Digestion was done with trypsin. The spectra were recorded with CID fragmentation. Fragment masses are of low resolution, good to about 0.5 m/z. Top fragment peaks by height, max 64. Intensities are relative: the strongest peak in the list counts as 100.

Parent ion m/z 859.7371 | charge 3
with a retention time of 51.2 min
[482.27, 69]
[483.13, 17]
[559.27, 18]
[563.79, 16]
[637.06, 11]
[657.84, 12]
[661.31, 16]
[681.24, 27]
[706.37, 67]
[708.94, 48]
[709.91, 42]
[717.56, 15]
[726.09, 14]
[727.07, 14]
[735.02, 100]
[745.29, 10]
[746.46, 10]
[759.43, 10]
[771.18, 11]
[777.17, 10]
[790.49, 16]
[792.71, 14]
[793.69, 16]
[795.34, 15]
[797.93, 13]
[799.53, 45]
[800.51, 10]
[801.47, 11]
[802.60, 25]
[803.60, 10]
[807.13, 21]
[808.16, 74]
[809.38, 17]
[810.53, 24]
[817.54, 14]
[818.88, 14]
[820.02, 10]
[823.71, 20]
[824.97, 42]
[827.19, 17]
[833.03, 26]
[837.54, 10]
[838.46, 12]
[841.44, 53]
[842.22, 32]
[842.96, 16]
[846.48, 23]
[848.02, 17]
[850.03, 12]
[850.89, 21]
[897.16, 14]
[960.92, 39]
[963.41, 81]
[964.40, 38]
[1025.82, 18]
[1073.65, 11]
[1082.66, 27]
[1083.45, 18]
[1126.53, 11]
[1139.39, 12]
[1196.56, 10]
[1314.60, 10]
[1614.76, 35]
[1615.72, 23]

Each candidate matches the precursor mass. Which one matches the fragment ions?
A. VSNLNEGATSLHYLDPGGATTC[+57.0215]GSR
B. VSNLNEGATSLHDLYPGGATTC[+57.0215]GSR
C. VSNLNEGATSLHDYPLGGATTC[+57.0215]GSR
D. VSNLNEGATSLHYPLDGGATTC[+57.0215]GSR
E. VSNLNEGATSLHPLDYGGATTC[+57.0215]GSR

B, that is, VSNLNEGATSLHDLYPGGATTC[+57.0215]GSR.

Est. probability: 0.99
Annotated peaks:
m/z 681.24: y6
m/z 963.41: y10
m/z 482.27: y10++
m/z 1126.53: y11
m/z 563.79: y11++
m/z 846.48: y16++
m/z 897.16: y17++
m/z 960.92: y19++
m/z 1025.82: y20++
m/z 1082.66: y21++
m/z 1139.39: y22++
m/z 797.93: y23+++
m/z 1614.76: b15
m/z 808.16: b15++
m/z 837.54: y16-H2O++
m/z 1073.65: y21-H2O++
m/z 717.56: b14-H2O++
m/z 964.40: y10 13C
m/z 1615.72: b15 13C